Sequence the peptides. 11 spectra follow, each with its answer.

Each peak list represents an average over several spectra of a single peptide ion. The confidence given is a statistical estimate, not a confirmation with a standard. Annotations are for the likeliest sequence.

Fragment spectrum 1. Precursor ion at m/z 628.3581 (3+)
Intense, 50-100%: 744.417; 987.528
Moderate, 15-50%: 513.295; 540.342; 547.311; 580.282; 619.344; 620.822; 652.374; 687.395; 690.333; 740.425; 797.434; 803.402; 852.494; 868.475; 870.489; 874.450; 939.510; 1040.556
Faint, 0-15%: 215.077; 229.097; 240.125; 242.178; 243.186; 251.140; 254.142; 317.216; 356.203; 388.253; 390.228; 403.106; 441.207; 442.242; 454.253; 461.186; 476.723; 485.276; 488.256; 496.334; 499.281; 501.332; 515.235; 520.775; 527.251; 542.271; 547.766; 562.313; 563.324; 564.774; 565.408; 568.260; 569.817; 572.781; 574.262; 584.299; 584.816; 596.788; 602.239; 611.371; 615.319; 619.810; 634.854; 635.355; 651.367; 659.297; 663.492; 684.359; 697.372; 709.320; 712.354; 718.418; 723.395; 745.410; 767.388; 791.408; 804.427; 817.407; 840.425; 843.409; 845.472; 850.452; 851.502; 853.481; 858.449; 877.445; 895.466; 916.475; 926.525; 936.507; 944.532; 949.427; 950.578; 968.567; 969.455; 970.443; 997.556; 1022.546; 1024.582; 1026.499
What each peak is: 744.417 (y8) | 868.475 (b9) | 939.510 (b10) | 797.434 (b8) | 540.342 (b5) | 687.395 (y7) | 740.425 (b7) | 1040.556 (b11) | 944.532 (y10) | 745.410 (y8 iso1) | 611.371 (b6) | 850.452 (b9-H2O) | 997.556 (y11-H2O) | 388.253 (y4) | 390.228 (b8-H2O 2+) | 520.775 (b11 2+) | 317.216 (y3) | 499.281 (y11-H2O 2+) | 1022.546 (b11-H2O) | 501.332 (y5) | 723.395 (b7-NH3) | 926.525 (y10-H2O) | 563.324 (y13-H2O 2+)
Interpretation: KGQILAEGAATVGGELALGK
Probability: 99%
Alternative assignments: none close

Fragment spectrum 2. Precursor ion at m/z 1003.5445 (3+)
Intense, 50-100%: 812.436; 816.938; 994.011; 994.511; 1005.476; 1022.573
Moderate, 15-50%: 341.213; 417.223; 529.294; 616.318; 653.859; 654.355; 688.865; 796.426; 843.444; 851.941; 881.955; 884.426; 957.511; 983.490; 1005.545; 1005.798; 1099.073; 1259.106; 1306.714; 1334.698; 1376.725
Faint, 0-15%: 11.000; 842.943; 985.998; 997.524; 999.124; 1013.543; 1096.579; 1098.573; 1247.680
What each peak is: 1022.573 (b10) | 994.511 (y18 2+ iso1) | 816.938 (y15 2+) | 812.436 (b8) | 994.011 (y18 2+) | 851.941 (b16 2+) | 688.865 (b13 2+) | 654.355 (y12 2+ iso1) | 1099.073 (y20 2+) | 341.213 (y3) | 983.490 (y9) | 1306.714 (y12) | 653.859 (y12 2+) | 884.426 (y8) | 616.318 (b6) | 1376.725 (b13) | 1334.698 (b25 2+) | 1005.545 (b10-NH3) | 529.294 (b5) | 1013.543 (b19 2+) | 997.524 (parent-H2O 3+) | 1247.680 (b12) | 842.943 (b16-H2O 2+) | 1096.579 (y10)
Interpretation: KLSEASPVPIPQEPTQPLLVDEDALPPK
Probability: 90%
Alternative assignments: none close

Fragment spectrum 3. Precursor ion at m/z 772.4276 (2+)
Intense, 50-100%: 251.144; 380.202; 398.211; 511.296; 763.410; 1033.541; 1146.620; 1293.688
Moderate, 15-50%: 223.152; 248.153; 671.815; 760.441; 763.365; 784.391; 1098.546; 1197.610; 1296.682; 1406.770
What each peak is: 398.211 (b3) | 1033.541 (y11) | 1293.688 (y13) | 251.144 (b2) | 511.296 (b4) | 763.410 (parent-H2O 2+) | 1146.620 (y12) | 380.202 (b3-H2O) | 223.152 (a2) | 1098.546 (b11) | 760.441 (y8) | 248.153 (y2) | 1197.610 (b12) | 1296.682 (b13) | 784.391 (b7) | 1406.770 (y14)
Interpretation: HLFIGSEGSLGVVTK
Probability: 99%
Alternative assignments: none close

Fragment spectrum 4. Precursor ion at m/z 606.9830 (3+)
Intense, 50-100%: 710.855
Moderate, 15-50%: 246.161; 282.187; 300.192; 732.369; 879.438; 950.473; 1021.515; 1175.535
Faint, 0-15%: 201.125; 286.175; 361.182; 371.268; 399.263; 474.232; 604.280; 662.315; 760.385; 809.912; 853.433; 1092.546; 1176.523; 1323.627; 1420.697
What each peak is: 710.855 (y14 2+) | 282.187 (b3-H2O) | 246.161 (y2) | 950.473 (y8) | 1021.515 (y9) | 879.438 (y7) | 300.192 (b3) | 732.369 (y6) | 760.385 (y15 2+) | 371.268 (a4) | 1092.546 (y10) | 662.315 (y13 2+) | 809.912 (y16 2+) | 201.125 (b2) | 399.263 (b4) | 361.182 (y3) | 286.175 (int(SVV)) | 1420.697 (y14) | 853.433 (y17 2+) | 604.280 (y5) | 1323.627 (y13)
Interpretation: ISVVPGSSAAAFKQDDAR
Probability: 99%
Alternative assignments: none close

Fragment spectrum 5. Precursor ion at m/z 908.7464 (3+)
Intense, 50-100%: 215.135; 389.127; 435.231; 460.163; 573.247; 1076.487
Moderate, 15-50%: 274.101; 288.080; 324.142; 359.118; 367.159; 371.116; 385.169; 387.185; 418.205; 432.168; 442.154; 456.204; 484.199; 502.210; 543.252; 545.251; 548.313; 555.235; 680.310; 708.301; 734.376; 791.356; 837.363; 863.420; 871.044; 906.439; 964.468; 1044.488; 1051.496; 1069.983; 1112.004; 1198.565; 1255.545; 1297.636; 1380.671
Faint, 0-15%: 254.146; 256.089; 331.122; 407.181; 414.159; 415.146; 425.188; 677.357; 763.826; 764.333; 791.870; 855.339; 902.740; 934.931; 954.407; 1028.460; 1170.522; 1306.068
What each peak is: 435.231 (y3) | 1076.487 (y18 2+) | 389.127 (int(TGDD)) | 573.247 (b6) | 215.135 (b2) | 734.376 (y6) | 274.101 (int(TGD)) | 1051.496 (y9) | 288.080 (int(GDD)) | 418.205 (y3-NH3) | 1198.565 (y10) | 385.169 (int(PGET)) | 548.313 (y4) | 387.185 (b4) | 502.210 (b5) | 1255.545 (y22 2+) | 545.251 (a6) | 708.301 (int(PGETWH)) | 863.420 (y7) | 359.118 (int(GDDA)) | 1044.488 (y18-CH4SO 2+) | 555.235 (b6-H2O) | 871.044 (y23 3+) | 964.468 (y8) | 1380.671 (y12-CH4SO) | 791.356 (y13 2+) | 1297.636 (y11) | 484.199 (b5-H2O) | 837.363 (b15 2+) | 1112.004 (y19 2+) | 324.142 (int(WH)) | 254.146 (b3-H2O) | 791.870 (y13 2+ iso1) | 902.740 (parent-H2O 3+) | 1306.068 (y23 2+) | 764.333 (b14 2+ iso1) | 763.826 (b14 2+) | 256.089 (int(TGD-H2O)) | 425.188 (int(TWH)) | 934.931 (y15 2+) | 407.181 (int(TWH-H2O)) | 677.357 (y5)
Interpretation: ITGDDAPGETWHM[Oxidation]VFSTEGEIPYR
Probability: 95%
Alternative assignments: none close

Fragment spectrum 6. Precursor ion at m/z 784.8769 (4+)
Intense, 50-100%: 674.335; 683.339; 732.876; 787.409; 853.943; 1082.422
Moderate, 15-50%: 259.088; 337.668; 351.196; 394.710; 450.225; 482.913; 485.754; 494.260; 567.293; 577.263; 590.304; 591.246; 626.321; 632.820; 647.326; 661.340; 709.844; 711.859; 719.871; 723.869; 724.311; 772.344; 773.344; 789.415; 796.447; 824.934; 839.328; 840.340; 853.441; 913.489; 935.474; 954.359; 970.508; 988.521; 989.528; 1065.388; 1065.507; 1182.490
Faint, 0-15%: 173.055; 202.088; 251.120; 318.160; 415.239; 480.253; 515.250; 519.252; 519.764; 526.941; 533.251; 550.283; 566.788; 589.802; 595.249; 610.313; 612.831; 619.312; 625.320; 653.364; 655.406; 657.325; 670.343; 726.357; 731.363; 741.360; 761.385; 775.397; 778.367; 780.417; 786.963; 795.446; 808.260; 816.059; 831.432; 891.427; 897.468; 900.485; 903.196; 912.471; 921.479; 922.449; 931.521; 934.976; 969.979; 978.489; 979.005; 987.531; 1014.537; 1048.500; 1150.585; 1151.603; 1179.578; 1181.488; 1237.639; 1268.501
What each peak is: 1082.422 (y9) | 683.339 (b12 2+) | 732.876 (b13 2+) | 787.409 (b7) | 674.335 (b6) | 954.359 (y8) | 789.415 (b14 2+) | 494.260 (b9 2+) | 970.508 (b9-NH3) | 1065.388 (y9-NH3) | 724.311 (y6) | 853.441 (b16 2+) | 824.934 (b15 2+) | 591.246 (y10 2+) | 723.869 (b13-H2O 2+) | 485.754 (b9-NH3 2+) | 577.263 (y5-H2O) | 935.474 (b17 2+ iso1) | 567.293 (b10-NH3 2+) | 632.820 (b11 2+) | 840.340 (y7 iso1) | 839.328 (y7) | 337.668 (b6 2+) | 351.196 (y3) | 969.979 (b18-NH3 2+) | 566.788 (b10-H2O 2+) | 987.531 (b9) | 780.417 (b14-H2O 2+) | 978.489 (b18 2+) | 1268.501 (y11) | 979.005 (b18 2+ iso1) | 1150.585 (b10) | 1151.603 (b10 iso1) | 900.485 (b8) | 550.283 (b15 3+) | 934.976 (b17 2+) | 1181.488 (y10)
Interpretation: HRPAPDIISYNTVLAGYSVQDDEDEFGK
Probability: 99%
Alternative assignments: none close

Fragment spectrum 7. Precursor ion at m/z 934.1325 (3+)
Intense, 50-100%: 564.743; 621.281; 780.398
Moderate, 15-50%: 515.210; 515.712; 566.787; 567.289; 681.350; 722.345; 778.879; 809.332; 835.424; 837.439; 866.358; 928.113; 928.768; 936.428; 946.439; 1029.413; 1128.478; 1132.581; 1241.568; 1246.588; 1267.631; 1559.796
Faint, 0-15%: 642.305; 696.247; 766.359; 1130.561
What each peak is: 780.398 (y13 2+) | 564.743 (b10 2+) | 621.281 (b11 2+) | 1241.568 (b11) | 1128.478 (b10) | 928.113 (parent-H2O 3+) | 681.350 (y11 2+) | 1029.413 (b9) | 866.358 (b8) | 515.712 (b9 2+ iso1) | 515.210 (b9 2+) | 809.332 (b7) | 1559.796 (y13) | 1267.631 (y22 2+) | 696.247 (b6)
Interpretation: HEDAENIGYVIPTPVITHFIEDYK
Probability: 90%
Alternative assignments: none close

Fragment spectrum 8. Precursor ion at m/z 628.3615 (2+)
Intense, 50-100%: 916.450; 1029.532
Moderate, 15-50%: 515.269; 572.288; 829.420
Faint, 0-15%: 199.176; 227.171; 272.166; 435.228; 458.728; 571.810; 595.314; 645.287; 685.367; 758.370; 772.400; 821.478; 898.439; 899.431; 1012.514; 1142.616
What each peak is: 916.450 (y8) | 1029.532 (y9) | 829.420 (y7) | 572.288 (y4) | 515.269 (y9 2+) | 458.728 (y8 2+) | 571.810 (y10 2+) | 435.228 (y3) | 227.171 (b2) | 685.367 (y5) | 772.400 (y6) | 199.176 (a2) | 1142.616 (y10) | 272.166 (y2) | 821.478 (b8) | 899.431 (y8-NH3) | 898.439 (y8-H2O) | 1012.514 (y9-NH3)
Interpretation: ILISGSIHYPR
Probability: 99%
Alternative assignments: none close

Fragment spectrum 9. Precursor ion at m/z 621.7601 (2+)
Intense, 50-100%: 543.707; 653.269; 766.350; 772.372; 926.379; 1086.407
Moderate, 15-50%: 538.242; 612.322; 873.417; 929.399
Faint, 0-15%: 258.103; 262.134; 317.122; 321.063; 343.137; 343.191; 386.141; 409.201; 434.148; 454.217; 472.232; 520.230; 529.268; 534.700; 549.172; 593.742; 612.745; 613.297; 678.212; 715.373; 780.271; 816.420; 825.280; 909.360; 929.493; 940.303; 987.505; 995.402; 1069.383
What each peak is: 543.707 (y8 2+) | 926.379 (y7) | 1086.407 (y8) | 766.350 (y6) | 653.269 (y5) | 538.242 (y4) | 409.201 (y3) | 549.172 (int(C[Carbamidomethyl]C[Carbamidomethyl]ID)) | 321.063 (int(C[Carbamidomethyl]C[Carbamidomethyl])) | 534.700 (y8-H2O 2+) | 317.122 (b3) | 612.745 (parent-H2O 2+) | 434.148 (int(C[Carbamidomethyl]C[Carbamidomethyl]I)) | 262.134 (y2) | 1069.383 (y8-NH3) | 520.230 (y4-H2O) | 909.360 (y7-NH3)
Interpretation: GVC[Carbamidomethyl]C[Carbamidomethyl]IDEFDK
Probability: 99%
Alternative assignments: none close

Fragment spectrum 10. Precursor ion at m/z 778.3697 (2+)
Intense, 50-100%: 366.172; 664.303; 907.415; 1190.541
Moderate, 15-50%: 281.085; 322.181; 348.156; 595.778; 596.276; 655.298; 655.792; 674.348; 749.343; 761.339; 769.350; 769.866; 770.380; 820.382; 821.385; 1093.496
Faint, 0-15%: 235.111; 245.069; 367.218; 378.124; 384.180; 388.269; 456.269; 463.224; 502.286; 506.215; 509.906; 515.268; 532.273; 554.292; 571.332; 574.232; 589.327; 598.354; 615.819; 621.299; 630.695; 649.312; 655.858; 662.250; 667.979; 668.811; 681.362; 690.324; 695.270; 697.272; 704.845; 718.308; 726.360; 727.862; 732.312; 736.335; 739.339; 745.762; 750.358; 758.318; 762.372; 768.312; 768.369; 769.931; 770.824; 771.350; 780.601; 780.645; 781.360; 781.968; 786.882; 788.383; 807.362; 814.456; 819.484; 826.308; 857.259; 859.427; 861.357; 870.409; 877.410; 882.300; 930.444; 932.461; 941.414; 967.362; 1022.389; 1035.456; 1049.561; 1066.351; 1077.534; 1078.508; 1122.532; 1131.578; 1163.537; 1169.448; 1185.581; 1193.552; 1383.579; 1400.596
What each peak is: 1190.541 (y10) | 366.172 (b3) | 664.303 (y11 2+) | 907.415 (y8) | 655.792 (y11-NH3 2+) | 749.343 (y6) | 655.298 (y11-H2O 2+) | 1093.496 (y9) | 769.350 (parent-H2O 2+) | 348.156 (b3-H2O) | 821.385 (y7 iso1) | 820.382 (y7) | 595.778 (y10 2+) | 649.312 (b5) | 502.286 (y4) | 621.299 (a5) | 463.224 (b4) | 807.362 (b7) | 235.111 (int(HP)) | 732.312 (y6-NH3) | 736.335 (b6) | 750.358 (y6 iso1) | 589.327 (y5) | 718.308 (b6-H2O) | 1169.448 (b10)
Interpretation: LDHPWSAC[Carbamidomethyl]SDVLR
Probability: 99%
Alternative assignments: none close

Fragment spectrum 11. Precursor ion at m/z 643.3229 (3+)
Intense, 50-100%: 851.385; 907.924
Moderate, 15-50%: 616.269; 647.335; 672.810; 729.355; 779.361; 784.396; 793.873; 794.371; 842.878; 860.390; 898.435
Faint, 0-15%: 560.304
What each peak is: 851.385 (y15 2+) | 907.924 (y16 2+) | 672.810 (y12 2+) | 842.878 (y15-NH3 2+) | 729.355 (y13 2+) | 647.335 (y6) | 616.269 (y11 2+) | 784.396 (y7) | 794.371 (y14 2+ iso1) | 793.873 (y14 2+) | 898.435 (y8) | 560.304 (y5)
Interpretation: ILDELLDSMNHSSAQVR
Probability: 99%
Alternative assignments: none close

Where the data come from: Taxonomy: Zea mays. Spectra were acquired by CID fragmentation.